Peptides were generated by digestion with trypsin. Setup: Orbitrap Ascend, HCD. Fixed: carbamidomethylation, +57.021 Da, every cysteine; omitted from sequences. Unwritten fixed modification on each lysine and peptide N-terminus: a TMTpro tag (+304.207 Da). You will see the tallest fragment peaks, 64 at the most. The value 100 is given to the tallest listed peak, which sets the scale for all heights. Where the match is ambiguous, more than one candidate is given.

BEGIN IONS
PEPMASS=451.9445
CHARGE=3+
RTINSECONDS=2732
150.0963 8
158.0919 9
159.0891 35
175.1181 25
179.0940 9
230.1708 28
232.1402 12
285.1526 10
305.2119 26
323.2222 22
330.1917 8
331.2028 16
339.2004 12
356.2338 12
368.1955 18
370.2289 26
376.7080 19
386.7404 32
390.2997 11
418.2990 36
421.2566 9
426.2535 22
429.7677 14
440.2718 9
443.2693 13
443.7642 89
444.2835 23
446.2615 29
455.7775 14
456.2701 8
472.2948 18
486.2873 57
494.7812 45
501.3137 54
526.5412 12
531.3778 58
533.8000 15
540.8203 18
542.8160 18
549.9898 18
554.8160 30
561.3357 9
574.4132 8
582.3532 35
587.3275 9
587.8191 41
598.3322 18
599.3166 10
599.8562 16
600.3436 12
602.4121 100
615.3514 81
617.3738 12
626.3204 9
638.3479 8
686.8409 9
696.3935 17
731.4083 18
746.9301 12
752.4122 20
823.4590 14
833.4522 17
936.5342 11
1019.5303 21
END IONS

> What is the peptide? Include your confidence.
ILAHNGLVGR
Confidence in the match: 99%

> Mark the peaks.
y1-NH3 158.0919
y1 175.1181
y2 232.1402
int. NGL 285.1526
tag ion 305.2119
y3 331.2028
y7-NH3 2+ 368.1955
y7 2+ 376.7080
a1 390.2997
b1 418.2990
y4 444.2835
prec-NH3 3+ 446.2615
b6 2+ 455.7775
y5 501.3137
b2 531.3778
a3 574.4132
y6-NH3 598.3322
b3 602.4121
y6 615.3514
y7 752.4122
y8 823.4590
y9 936.5342

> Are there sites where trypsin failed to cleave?
Zero.

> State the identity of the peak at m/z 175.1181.
The peak at m/z 175.1181 comes from y1, that is, the last residue (R), charge 1+.

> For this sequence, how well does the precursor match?
Calculated m/z 451.9477 implies an error of -7.1 ppm.

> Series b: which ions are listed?
b1, b2, b3 and b6.